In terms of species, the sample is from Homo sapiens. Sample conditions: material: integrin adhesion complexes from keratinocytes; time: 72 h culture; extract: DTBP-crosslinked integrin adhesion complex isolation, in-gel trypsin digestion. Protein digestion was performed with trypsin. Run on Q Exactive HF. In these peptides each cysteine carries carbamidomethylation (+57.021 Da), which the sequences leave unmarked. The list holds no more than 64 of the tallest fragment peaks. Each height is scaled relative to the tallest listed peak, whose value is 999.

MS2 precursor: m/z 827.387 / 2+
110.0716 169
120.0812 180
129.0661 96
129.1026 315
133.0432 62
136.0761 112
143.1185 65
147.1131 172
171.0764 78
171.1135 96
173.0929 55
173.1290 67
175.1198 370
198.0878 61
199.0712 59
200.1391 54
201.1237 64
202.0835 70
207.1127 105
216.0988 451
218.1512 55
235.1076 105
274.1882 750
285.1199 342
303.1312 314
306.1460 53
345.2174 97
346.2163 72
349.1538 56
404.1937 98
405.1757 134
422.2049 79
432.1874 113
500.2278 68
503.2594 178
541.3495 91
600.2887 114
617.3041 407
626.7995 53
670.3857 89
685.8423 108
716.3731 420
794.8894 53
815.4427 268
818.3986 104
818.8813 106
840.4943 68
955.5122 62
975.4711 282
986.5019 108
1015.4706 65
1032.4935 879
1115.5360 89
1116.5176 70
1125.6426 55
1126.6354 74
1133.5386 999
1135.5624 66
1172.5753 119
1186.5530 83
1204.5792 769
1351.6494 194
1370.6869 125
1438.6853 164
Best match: TNSFATGCVVNGGDVR (confidence 0.99)
Calculated mass: 1652.7577 Da
Intensity explained: 71%
Cleavages seen: 12 of 15
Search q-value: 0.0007
Species: Homo sapiens
Observed mass: 1652.759 Da
Termini: one end was not made by the enzyme
Residues the ladder does not order: T1-N2, G12-D14
Fragment assignments:
| m/z | ion |
|---|---|
| 1133.5386 | y11 |
| 1032.4935 | y10 |
| 1204.5792 | y12 |
| 274.1882 | y2 |
| 216.0988 | b2 |
| 716.3731 | y7 |
| 617.3041 | y6 |
| 175.1198 | y1 |
| 285.1199 | b3-H2O |
| 303.1312 | b3 |
| 975.4711 | y9 |
| 815.4427 | y8 |
| 1351.6494 | y13 |
| 120.0812 | imm(F) |
| 503.2594 | y5 |
| 1438.6853 | y14 |
| 432.1874 | b4-H2O |
| 818.8813 | parent-NH3²⁺ |
| 235.1076 | int. SF |
| 207.1127 | int. SF-CO |
| 1115.5360 | y11-H2O |
| 202.0835 | int. NS |
| 1116.5176 | y11-NH3 |
| 1015.4706 | y10-NH3 |
| 133.0432 | imm(C(cam)) |
| 198.0878 | b2-H2O |
| 199.0712 | b2-NH3 |
| 349.1538 | int. NSF |
| 173.0929 | int. AT |
| 306.1460 | int. SFA |